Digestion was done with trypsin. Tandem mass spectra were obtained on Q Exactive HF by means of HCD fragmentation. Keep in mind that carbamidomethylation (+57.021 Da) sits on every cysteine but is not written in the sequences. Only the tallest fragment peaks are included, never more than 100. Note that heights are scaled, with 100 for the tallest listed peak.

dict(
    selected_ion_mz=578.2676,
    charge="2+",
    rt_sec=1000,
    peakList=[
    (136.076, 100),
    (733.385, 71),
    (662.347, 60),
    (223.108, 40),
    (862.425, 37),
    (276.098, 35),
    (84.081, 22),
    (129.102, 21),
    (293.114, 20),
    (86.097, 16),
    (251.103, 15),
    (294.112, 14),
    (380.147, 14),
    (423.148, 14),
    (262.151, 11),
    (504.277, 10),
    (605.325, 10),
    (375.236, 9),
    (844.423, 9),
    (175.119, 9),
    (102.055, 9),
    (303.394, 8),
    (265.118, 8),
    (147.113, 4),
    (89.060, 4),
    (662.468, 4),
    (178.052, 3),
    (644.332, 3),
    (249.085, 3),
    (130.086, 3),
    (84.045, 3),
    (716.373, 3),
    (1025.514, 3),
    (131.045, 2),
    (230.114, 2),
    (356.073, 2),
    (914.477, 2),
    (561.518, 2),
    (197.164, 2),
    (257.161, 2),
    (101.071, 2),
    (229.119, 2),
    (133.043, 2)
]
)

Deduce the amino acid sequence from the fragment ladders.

Precursor m/z 578.2676 at 2+ works out to 1154.521 Da neutral mass.

y series, read from the C-terminus, beginning at water plus a proton (19.018):
y1 175.119: +156.101 = R
y2 262.151: +87.032 = S
y3 375.236: +113.085 = L/I
y4 504.277: +129.041 = E
y5 605.325: +101.048 = T
y6 662.347: +57.022 = G
y7 733.385: +71.038 = A
y8 862.425: +129.040 = E
MH+ minus the last y ion: 293.10 = an unassigned stretch

b series | from N-terminus | start H+ (1.007):
b1 131.045: +130.038 = S with the terminal +43.01
b2 294.112: +163.067 = Y
b3 423.148: +129.036 = E

Matched to (+43.01)-SYEAGTEISR, 1154.520 Da calc. These steps cannot tell L from I.

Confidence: 90%
Assigned peaks: Imm-E-18 = 84.045, Imm-L/I = 86.097, Imm-E = 102.055, b1 = 131.045, Imm-Y = 136.076, y1 = 175.119, int AGT = 230.114, y2 = 262.151, int YE-28 = 265.118, b2-18 = 276.098, int YE = 293.114, b2 = 294.112, y3 = 375.236, b3 = 423.148, y4 = 504.277, y5 = 605.325, y6-18 = 644.332, y6 = 662.347, y7 = 733.385, y8-18 = 844.423, y8 = 862.425